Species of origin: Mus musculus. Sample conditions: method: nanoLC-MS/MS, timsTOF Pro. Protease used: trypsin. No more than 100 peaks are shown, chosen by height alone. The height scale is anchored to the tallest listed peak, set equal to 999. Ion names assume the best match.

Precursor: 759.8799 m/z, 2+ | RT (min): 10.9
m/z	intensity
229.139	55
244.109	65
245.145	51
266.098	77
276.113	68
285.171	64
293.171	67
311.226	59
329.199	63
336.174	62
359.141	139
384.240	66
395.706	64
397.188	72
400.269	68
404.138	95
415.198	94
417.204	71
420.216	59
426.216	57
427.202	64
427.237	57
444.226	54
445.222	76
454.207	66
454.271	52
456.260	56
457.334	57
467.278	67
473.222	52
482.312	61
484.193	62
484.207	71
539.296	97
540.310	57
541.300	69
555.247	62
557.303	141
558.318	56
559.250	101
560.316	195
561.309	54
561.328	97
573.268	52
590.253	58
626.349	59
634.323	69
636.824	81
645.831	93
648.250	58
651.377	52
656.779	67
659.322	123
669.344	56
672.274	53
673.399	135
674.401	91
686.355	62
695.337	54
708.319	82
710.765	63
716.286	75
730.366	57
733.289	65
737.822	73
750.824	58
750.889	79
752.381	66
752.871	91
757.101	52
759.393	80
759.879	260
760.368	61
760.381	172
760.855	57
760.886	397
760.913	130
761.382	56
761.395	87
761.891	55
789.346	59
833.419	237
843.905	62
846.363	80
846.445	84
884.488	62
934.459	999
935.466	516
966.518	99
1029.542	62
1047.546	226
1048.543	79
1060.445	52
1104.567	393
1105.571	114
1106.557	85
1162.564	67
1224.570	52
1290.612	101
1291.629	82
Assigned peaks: 673.399 [y6], 833.419 [y7 +C(cam)], 417.204 [y7^2], 934.459 [y8 +T], 1047.546 [y9 +I], 1104.567 [y10 +G], 1290.612 [y12 +GE], 645.831 [y12^2], 846.363 [b8], 1029.542 [y9-18], 636.824 [y12-18^2], 759.879 [precursor^2], 674.401 [y6 isotope], 760.381 [precursor^2 isotope], 935.466 [y8 isotope], 1048.543 [y9 isotope], 1105.571 [y10 isotope]
Hits:
1) LDGEGITC(cam)IGNLEK (confidence 90%)
Molecular formula: C63H107N17O24S; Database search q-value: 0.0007; Organism: Mus musculus; Measured neutral mass: 1517.745 Da; Order not shown by the fragments: L1-D2, G3-E4, I9-K14